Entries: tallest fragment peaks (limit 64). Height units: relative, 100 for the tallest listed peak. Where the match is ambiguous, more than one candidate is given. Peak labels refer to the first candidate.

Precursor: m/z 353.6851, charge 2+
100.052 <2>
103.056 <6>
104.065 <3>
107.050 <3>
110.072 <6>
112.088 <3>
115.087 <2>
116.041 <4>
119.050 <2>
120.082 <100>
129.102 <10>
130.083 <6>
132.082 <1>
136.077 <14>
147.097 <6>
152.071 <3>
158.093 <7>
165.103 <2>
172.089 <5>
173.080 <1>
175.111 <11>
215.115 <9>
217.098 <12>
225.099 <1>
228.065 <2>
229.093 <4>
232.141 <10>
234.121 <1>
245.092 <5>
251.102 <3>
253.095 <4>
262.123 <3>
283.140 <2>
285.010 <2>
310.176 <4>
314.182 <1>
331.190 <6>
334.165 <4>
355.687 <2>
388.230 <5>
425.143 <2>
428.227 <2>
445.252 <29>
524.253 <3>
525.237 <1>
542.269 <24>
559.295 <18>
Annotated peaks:
Imm-R-NH3	112.088
Imm-F	120.082
y1-NH3	158.093
y2-NH3	215.115
int NGG	229.093
y2	232.141
a2	234.121
b2-NH3	245.092
y3-NH3	314.182
y4	388.230
y5-NH3	428.227
y5	445.252
y6-NH3	542.269
y6	559.295
Rank 1: FNGGVGR
Estimated confidence: 0.99
Calculated mass: 705.3558 Da
Mass error: -0.2 ppm
Explained intensity: 61%
Bond coverage: 4 of 6
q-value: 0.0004

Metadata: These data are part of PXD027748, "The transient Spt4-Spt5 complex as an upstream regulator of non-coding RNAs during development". Species sampled: Paramecium tetraurelia. Experimental condition: material: whole-cell extract; time: beginning of sexual cycle (meiosis); medium: WGP medium, then starved; extract: anti-FLAG immunoprecipitate. Proteolysis: trypsin. The peptides were measured on Q Exactive.